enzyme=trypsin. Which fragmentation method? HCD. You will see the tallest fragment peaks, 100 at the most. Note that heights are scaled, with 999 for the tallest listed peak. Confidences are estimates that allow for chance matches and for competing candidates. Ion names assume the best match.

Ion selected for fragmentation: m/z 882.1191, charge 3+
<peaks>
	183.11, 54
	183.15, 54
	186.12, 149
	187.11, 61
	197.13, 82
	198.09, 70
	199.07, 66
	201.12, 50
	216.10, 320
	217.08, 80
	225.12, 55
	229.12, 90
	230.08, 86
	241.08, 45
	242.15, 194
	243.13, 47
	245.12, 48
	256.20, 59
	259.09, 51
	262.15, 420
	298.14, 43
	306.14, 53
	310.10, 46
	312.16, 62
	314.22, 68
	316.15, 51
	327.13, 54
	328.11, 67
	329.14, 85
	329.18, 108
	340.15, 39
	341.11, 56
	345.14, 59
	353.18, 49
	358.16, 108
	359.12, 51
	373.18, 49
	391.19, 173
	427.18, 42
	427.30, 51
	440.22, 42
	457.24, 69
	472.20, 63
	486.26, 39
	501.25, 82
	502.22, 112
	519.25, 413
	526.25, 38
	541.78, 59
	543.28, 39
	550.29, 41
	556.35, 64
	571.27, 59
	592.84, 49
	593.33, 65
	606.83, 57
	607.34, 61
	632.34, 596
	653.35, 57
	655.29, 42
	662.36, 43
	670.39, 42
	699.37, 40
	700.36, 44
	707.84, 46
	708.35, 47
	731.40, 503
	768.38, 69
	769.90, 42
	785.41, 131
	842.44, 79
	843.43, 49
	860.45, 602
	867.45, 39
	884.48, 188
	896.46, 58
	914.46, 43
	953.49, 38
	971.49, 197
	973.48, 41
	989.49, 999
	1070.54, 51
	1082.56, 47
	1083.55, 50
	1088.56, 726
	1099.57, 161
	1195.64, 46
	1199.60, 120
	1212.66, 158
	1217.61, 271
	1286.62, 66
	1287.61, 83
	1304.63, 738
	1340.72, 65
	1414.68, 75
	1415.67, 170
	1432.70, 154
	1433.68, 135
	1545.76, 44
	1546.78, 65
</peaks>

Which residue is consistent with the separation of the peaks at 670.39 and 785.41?
Observed 115.02, residue mass 115.03, matched to aspartate (D).

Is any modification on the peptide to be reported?
Yes, report carbamidomethylation on the N-terminus.

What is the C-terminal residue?
Arginine [R].

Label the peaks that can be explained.
262.15 → y2
391.19 → y3
519.25 → y4
632.34 → y5
731.40 → y6
860.45 → y7
989.49 → y8
1088.56 → y9
1217.61 → y10
1304.63 → y11
1432.70 → y12
186.12 → b1
314.22 → b2
427.30 → b3
556.35 → b4
670.39 → b5
785.41 → b6
884.48 → b7
486.26 → b8^2
1099.57 → b9
550.29 → b9^2
1212.66 → b10
606.83 → b10^2
1340.72 → b11
245.12 → y2-NH3
373.18 → y3-H2O
501.25 → y4-H2O
502.22 → y4-NH3
842.44 → y7-H2O
843.43 → y7-NH3
1070.54 → y9-H2O
1199.60 → y10-H2O
1286.62 → y11-H2O
1287.61 → y11-NH3
1414.68 → y12-H2O
1415.67 → y12-NH3
707.84 → y12-H2O^2
768.38 → b6-NH3
867.45 → b7-NH3
953.49 → b8-H2O
1082.56 → b9-NH3
541.78 → b9-NH3^2
1195.64 → b10-NH3
662.36 → b11-NH3^2
769.90 → b13-H2O^2
187.11 → internal VS
198.09 → internal SQ-H2O
199.07 → internal SE-H2O
201.12 → internal EV-CO
216.10 → internal SQ
217.08 → internal SE
225.12 → internal LE-H2O
229.12 → internal EV
230.08 → internal ND
241.08 → internal EE-H2O
242.15 → internal QL
243.13 → internal LE
259.09 → internal EE
298.14 → internal SEV-H2O
316.15 → internal SEV
327.13 → internal QSE-H2O
329.14 → internal NDV
329.18 → internal SQL
340.15 → internal EVE-H2O
341.11 → internal END-H2O
345.14 → internal QSE
358.16 → internal EVE
359.12 → internal END
457.24 → internal SQLQ
472.20 → internal LEND
607.34 → b10^2 13C
708.35 → y12-H2O^2 13C
1083.55 → b9-NH3 13C

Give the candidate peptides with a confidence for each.
[Carbamidomethyl]-KKLENDVSQLQSEVEEVIQESR, fairly confident